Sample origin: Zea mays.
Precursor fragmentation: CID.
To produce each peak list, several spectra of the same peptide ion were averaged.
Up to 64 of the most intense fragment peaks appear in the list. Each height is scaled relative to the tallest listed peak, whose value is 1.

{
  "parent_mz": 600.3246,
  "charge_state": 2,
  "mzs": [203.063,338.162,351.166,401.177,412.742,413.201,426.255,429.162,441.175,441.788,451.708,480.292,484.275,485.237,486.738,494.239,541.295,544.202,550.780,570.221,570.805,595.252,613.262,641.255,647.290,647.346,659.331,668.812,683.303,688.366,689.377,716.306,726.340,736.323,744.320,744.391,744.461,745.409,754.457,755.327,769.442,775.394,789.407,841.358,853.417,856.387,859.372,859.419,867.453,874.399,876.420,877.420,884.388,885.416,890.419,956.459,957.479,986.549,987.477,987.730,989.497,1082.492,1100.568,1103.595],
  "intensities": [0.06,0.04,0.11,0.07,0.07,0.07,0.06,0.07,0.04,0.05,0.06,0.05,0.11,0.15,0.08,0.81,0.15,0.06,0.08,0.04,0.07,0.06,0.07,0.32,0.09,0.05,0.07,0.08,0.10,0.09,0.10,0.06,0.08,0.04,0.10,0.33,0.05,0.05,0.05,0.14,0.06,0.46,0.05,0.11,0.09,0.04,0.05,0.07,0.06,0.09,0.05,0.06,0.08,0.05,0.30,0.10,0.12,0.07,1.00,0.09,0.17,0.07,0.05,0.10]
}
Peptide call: VLPDSFGHLSK
Match probability: 99%
Mods: none
Chemical formula: C55H86N14O16
Theoretical neutral mass: 1198.6346 Da
Matched intensity: 50%
Order taken from the database: L9-K11
Assigned peaks: 484.275 [y(4)] | 541.295 [y(5)] | 688.366 [y(6)] | 775.394 [y(7)] | 890.419 [y(8)] | 987.477 [y(9)] | 494.239 [y(9)++] | 1100.568 [y(10)] | 550.780 [y(10)++] | 659.331 [b(6)] | 853.417 [b(8)] | 485.237 [y(9)-H2O++] | 203.063 [internal-DS] | 413.201 [internal-LPDS] | 641.255 [internal-PDSFGH]